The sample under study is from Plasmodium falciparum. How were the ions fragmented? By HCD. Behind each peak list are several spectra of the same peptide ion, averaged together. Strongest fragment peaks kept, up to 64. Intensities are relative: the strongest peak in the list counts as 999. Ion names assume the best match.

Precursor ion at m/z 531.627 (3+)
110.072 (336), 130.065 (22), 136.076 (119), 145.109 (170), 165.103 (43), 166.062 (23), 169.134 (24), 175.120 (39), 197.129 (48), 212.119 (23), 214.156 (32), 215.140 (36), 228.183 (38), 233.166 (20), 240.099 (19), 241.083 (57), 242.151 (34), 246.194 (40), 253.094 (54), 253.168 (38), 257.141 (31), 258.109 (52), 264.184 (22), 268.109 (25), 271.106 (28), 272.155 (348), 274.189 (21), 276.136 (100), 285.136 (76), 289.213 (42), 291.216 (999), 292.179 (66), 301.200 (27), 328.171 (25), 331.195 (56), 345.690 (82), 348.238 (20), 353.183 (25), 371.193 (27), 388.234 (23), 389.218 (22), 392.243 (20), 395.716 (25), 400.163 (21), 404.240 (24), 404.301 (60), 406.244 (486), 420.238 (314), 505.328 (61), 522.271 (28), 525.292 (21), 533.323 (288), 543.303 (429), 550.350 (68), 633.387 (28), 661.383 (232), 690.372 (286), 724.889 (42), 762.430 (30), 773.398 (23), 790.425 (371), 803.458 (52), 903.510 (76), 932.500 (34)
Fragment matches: y1 (291.216) | y2 (406.244) | y3 (543.303) | y3++ (272.155) | y4 (690.372) | y4++ (345.690) | y5 (803.458) | y6 (932.500) | b1 (292.179) | b2 (420.238) | b3 (533.323) | b4 (661.383) | b5 (790.425) | b6 (903.510) | y1-NH3 (274.189) | y2-H2O (388.234) | y2-NH3 (389.218) | y3-H2O (525.292) | y7-NH3++ (522.271) | b5-NH3 (773.398) | a1 (264.184) | a2 (392.243) | a3 (505.328) | a4 (633.387) | a5 (762.430) | internal QI-CO (214.156) | internal QE-H2O (240.099) | internal QI (242.151) | internal HD (253.094) | internal FH-CO (257.141) | internal QE (258.109) | internal FH (285.136) | internal IQE-H2O (353.183) | internal IQE (371.193) | internal FHD (400.163) | immonium H (110.072) | intact tag (145.109)
Putative peptide: [+144.1021]-FQIQEIFHDK[+144.1021], probability 99%
Mods: an iTRAQ 4-plex tag on the N-terminus and an iTRAQ 4-plex tag on K10
Chemical formula: C69[13C]6H113N17[15N]2O19
Bond coverage: 9 of 9